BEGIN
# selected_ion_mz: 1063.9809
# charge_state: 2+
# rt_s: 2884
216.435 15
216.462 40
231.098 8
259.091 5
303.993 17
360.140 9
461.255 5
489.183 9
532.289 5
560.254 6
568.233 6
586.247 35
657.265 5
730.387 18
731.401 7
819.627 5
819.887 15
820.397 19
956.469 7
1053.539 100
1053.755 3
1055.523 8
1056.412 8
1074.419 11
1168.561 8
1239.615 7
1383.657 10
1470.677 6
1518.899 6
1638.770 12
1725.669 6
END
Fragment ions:
231.10 b(2)
259.09 internal EE
360.14 b(3)
461.26 y(4)
489.18 b(4)
532.29 y(5)
568.23 b(5)-H2O
586.25 b(5)
657.27 b(6)
730.39 y(7)
819.89 y(17)²⁺
956.47 y(9)
1053.54 y(10)
1056.41 b(11)-H2O
1074.42 b(11)
1168.56 y(11)
1239.62 y(12)
1383.66 y(14)
1470.68 y(15)
1638.77 y(17)
Call: TEEEPASGSADPPEPTAGAWK, almost certain, 99%
Modifications: none | Calculated monoisotopic mass: 2125.9440 Da | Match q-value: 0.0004 | Protein match: BAI1 associated protein 3 (BAIAP3, A0AAA9TLY5) | Position in protein: 25-45 | Protein's organism: Bos taurus | Neutral mass: 2125.947 Da

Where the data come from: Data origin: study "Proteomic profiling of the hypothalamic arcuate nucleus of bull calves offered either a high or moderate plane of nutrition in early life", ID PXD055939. Sample from Bos taurus. Recorded for this sample: material: hypothalamic arcuate nucleus. Protein digestion was performed with trypsin. Acquisition: HCD on Q Exactive HF.